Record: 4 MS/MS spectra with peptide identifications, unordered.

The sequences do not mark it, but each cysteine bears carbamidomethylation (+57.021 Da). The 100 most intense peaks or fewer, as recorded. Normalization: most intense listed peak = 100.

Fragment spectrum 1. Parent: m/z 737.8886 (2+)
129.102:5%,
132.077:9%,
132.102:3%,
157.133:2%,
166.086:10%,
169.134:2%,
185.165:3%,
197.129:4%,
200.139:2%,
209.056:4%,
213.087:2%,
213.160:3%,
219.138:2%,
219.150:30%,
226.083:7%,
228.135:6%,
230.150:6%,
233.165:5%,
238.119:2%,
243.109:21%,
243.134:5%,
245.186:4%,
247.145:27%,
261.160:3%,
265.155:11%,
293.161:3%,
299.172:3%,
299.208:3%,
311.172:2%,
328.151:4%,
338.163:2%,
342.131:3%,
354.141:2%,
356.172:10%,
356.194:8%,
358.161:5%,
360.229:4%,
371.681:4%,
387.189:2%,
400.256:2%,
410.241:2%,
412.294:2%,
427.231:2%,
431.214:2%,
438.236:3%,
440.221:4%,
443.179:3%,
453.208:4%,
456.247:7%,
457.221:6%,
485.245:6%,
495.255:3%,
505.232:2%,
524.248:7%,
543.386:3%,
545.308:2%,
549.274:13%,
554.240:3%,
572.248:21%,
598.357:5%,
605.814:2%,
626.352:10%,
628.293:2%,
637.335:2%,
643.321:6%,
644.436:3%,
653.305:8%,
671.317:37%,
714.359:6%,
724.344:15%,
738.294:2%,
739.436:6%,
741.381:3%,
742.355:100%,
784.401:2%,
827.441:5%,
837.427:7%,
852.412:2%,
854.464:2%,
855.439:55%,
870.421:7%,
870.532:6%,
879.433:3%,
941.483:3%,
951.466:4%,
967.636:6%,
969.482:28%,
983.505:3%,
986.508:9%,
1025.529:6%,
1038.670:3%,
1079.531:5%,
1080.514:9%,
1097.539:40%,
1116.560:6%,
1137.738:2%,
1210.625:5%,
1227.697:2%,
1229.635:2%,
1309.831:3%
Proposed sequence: AFHTDVAINQIVF
ID confidence: high, 99%
Other candidates: none close
Error: +0.7 ppm | Explained intensity: 67% | Bonds covered: 10 of 12 | From protein: Uncharacterized protein F10E9.4 (F10E9.4, P34398)
Identified fragments:
742.355: b7
855.439: b8
1097.539: b10
671.317: b6
969.482: b9
247.145: y2-H2O
572.248: b5
243.109: internal-NQ
724.344: b7-H2O
549.274: b10++
265.155: y2
356.172: b3
166.086: y1
1080.514: b10-NH3
653.305: b6-H2O
356.194: internal-INQ
837.427: b8-H2O
643.321: a6
228.135: internal-IN
457.221: b4
714.359: a7
485.245: b9++
1210.625: b11
827.441: a8
1079.531: b10-H2O
951.466: b9-H2O
371.681: b7++
360.229: y3-H2O
453.208: internal-HTDV
213.160: internal-IV
185.165: internal-IV-CO
941.483: a9
299.172: internal-AIN
554.240: b5-H2O
338.163: b3-H2O
354.141: internal-HTD
605.814: b11++
387.189: internal-TDVA
427.231: internal-AINQ
200.139: internal-IN-CO

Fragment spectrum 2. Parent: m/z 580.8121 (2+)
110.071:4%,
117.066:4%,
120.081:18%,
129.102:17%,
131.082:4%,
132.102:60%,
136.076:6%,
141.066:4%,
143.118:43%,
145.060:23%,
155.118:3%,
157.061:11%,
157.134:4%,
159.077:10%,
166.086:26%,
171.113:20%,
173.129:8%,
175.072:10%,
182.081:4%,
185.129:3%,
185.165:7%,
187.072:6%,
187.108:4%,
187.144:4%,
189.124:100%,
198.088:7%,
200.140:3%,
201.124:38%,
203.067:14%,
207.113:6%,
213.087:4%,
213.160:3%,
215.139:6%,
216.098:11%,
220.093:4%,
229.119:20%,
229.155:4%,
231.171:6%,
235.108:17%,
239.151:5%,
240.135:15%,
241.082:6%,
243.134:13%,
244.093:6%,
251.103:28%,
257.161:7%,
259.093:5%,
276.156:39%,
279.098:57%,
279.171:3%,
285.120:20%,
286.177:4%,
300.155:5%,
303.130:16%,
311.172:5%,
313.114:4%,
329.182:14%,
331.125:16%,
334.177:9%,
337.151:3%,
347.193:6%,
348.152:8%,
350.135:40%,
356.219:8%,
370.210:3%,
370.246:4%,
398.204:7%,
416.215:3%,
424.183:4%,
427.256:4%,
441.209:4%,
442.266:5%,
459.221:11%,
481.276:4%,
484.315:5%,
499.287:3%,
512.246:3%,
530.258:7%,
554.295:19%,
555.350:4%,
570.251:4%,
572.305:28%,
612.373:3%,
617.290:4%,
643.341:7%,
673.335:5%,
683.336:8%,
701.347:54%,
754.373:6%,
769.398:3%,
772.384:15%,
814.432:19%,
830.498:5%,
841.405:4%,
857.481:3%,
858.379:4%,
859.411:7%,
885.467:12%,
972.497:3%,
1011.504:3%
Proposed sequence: SDQKIEIASGL
ID confidence: high, 99%
Other candidates: none close
Error: +1.0 ppm | Explained intensity: 43% | Bonds covered: 9 of 10 | From protein: ING family member lsy-13 (lsy-13, A3QMD7)
Identified fragments:
189.124: y2
132.102: y1
701.347: b6
276.156: y3
572.305: b5
171.113: y2-H2O
814.432: b7
554.295: b5-H2O
303.130: a3
331.125: b3
329.182: y4-H2O
203.067: b2
885.467: b8
216.098: internal-ASG
459.221: b4
175.072: a2
356.219: internal-IEI
683.336: b6-H2O
198.088: internal-ASG-H2O
347.193: y4
442.266: y5-H2O
830.498: y8
484.315: internal-KIEI
313.114: b3-H2O
427.256: internal-IEIA
441.209: b4-H2O
370.246: internal-QKI
499.287: internal-QKIE
972.497: b9
1011.504: b10-H2O

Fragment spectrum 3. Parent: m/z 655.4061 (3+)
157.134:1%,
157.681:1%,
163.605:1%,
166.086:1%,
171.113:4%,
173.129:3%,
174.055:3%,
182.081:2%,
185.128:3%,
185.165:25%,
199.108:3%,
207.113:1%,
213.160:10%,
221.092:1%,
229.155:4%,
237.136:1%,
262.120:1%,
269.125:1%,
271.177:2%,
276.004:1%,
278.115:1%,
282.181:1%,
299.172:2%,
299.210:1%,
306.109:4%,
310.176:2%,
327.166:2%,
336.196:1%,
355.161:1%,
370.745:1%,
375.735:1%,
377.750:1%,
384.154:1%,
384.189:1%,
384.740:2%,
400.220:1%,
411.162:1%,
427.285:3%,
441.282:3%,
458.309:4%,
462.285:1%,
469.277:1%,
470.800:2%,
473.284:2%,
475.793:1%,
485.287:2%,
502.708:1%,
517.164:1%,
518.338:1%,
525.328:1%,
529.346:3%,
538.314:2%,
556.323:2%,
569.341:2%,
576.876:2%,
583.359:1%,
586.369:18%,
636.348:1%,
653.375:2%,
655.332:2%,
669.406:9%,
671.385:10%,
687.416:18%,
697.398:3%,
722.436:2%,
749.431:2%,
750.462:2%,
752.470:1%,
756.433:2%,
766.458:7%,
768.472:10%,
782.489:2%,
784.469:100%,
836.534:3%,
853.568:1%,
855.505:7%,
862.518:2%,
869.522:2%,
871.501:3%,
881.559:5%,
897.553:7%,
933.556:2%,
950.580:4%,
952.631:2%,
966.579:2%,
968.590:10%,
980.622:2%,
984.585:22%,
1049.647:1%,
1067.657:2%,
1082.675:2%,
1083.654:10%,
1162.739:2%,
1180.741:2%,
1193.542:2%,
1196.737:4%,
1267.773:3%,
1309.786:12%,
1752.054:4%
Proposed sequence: VIGKGNKALVSLPTGAGIRL
ID confidence: high, 99%
Other candidates: none close
Error: +1.1 ppm | Explained intensity: 69% | Bonds covered: 12 of 19 | From protein: Small ribosomal subunit protein eS4 (rps-4, Q9N3X2)
Identified fragments:
784.469: y8
185.165: a2
984.585: y10
687.416: y7
586.369: y6
213.160: b2
1083.654: y11
768.472: b8
669.406: y7-H2O
766.458: y8-H2O
897.553: y9
881.559: b9
458.309: y4
171.113: internal-IG
1196.737: y12
1752.054: y18
529.346: y5
199.108: internal-PT
1267.773: y13
441.282: b9++
185.128: internal-AL
750.462: b8-H2O
980.622: b10
1180.741: b12
1067.657: b11
299.172: internal-GAGI
271.177: y2-NH3
1162.739: b12-H2O
966.579: y10-H2O
327.166: internal-PTGA
952.631: a10
569.341: b6
384.740: b8++
1049.647: b11-H2O
157.134: internal-AL-CO
384.189: internal-PTGAG
853.568: a9
525.328: b11-H2O++
375.735: b8-H2O++
299.210: internal-IGK

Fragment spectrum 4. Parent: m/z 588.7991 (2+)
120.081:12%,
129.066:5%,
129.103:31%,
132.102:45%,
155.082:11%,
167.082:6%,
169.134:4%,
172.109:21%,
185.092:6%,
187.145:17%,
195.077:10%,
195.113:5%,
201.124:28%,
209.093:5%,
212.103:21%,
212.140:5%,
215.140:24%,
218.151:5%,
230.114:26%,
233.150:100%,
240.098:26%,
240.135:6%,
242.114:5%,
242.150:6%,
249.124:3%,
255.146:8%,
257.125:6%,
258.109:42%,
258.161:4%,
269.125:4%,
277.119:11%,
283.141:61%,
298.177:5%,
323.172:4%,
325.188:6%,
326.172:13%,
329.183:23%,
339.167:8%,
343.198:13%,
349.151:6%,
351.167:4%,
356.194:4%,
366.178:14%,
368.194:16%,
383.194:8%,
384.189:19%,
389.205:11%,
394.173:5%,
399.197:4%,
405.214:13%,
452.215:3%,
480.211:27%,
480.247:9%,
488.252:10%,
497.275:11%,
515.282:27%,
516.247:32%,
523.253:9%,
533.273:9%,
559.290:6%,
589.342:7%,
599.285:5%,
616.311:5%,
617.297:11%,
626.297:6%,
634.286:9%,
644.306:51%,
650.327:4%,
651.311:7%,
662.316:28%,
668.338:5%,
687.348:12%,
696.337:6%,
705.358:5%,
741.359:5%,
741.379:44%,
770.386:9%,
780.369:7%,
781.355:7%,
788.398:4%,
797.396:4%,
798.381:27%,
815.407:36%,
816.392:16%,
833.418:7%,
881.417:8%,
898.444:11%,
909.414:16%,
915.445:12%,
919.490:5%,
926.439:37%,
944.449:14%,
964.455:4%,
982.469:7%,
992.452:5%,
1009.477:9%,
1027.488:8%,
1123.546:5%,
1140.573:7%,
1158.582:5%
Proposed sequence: QEKFEPGQTL
ID confidence: high, 99%
Other candidates: none close
Error: +1.2 ppm | Explained intensity: 52% | Bonds covered: 6 of 9 | From protein: 32 kDa beta-galactoside-binding lectin (lec-1, P36573)
Identified fragments:
233.150: y2
283.141: internal-PGQ
644.306: b5-H2O
132.102: y1
258.109: b2
926.439: b8-H2O
516.247: b4-NH3
662.316: b5
515.282: y5
798.381: b7-H2O
240.098: b2-H2O
230.114: a2
215.140: y2-H2O
384.189: internal-PGQT
816.392: b7
368.194: b3-H2O
944.449: b8
343.198: y3-H2O
405.214: internal-EKF
120.081: immonium F
497.275: y5-H2O
155.082: internal-PG
277.119: internal-FE
533.273: b4
523.253: b9++
1027.488: b9-H2O
919.490: y8
741.359: b6-H2O
788.398: a7
249.124: internal-FE-CO

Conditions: The sample material stems from Caenorhabditis elegans. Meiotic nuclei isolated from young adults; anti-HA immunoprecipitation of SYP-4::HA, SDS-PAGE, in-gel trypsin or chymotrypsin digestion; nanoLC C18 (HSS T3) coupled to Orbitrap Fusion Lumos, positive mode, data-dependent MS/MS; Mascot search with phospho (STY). Protease: chymotrypsin.